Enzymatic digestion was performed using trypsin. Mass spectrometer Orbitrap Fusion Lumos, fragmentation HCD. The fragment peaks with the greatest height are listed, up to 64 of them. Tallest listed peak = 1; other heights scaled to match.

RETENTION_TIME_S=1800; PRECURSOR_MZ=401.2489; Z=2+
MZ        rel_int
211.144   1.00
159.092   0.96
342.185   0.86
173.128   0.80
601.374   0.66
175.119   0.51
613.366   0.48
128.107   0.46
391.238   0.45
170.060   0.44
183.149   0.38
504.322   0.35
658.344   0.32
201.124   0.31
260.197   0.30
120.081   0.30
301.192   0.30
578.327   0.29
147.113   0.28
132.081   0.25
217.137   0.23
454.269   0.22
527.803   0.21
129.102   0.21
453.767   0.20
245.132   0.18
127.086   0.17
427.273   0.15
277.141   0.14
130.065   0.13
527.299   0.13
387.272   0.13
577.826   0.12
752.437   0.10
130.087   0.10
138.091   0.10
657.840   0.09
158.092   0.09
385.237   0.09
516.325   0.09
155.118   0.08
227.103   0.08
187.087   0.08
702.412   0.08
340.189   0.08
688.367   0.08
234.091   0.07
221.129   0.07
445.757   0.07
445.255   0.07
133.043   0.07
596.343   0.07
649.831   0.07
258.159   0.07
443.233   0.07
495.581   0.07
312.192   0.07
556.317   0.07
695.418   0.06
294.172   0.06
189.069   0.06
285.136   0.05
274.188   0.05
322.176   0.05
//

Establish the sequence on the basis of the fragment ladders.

Precursor: m/z 401.2489; charge: 2+; neutral mass: 800.483 Da.

From a start of water plus a proton (19.018), the y ions read from the C-terminal end:
y1 147.113: +128.095 = K
y2 260.197: +113.084 = L/I
y3 391.238: +131.041 = M
y4 504.322: +113.084 = L/I
y5 601.374: +97.052 = P
Step from the last y ion to MH+: 200.12 = a mass that would fit L/I + S, or T + V

Combined: <gap 200.12>PLMLK. These steps give only the mass of each gap. Each L may be isoleucine.

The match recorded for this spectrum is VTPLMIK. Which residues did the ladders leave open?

200.12 = VT (calculated 200.116)
The peptide's calculated mass is 800.483 Da.

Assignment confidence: 0.99
Assigned peaks: 147.113 -> y1, 260.197 -> y2, 391.238 -> y3, 504.322 -> y4, 601.374 -> y5, 301.192 -> y5^2, 201.124 -> b2, 129.102 -> y1-H2O, 130.087 -> y1-NH3, 173.128 -> a2, 312.192 -> int(TPL), 342.185 -> int(PLM), 443.233 -> int(TPLM)